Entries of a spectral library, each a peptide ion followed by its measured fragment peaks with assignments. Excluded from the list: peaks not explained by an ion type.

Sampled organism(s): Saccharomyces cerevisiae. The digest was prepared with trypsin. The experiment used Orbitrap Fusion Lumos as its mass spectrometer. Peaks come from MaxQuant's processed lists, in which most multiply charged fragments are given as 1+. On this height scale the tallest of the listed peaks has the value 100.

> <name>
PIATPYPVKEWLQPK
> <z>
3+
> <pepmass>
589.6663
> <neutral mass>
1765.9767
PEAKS
183.150  61 a2; 197.129  6 int(PV); 211.145  17 b2
226.156  6 y2-H2O; 233.129  14 int(PY-CO); 244.166  36 y2
261.124  10 int(PY); 282.182  10 b3; 383.230  10 b4
480.283  6 b5; 625.336  5 b6-H2O; 643.347  13 b6
671.391  11 y5; 800.432  17 y6; 928.527  32 y7
1027.594  7 y8; 1124.649  100 y9; 1287.709  19 y10
1384.766  66 y11; 1485.814  17 y12; 1538.841  13 y13-H2O
1556.850  55 y13; 1669.936  22 y14; 1766.989  15 parent
END
Confidence: 0.99

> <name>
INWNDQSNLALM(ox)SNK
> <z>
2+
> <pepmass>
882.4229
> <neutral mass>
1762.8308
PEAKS
228.134  71 b2; 348.188  76 y3; 495.223  40 y4
608.307  100 y5; 615.347  45 y6-CH4SO; 679.349  63 y6
993.503  74 y9; 1104.542  49 y10-NH3; 1236.597  64 y11
1350.638  80 y12
END
Confidence: 0.99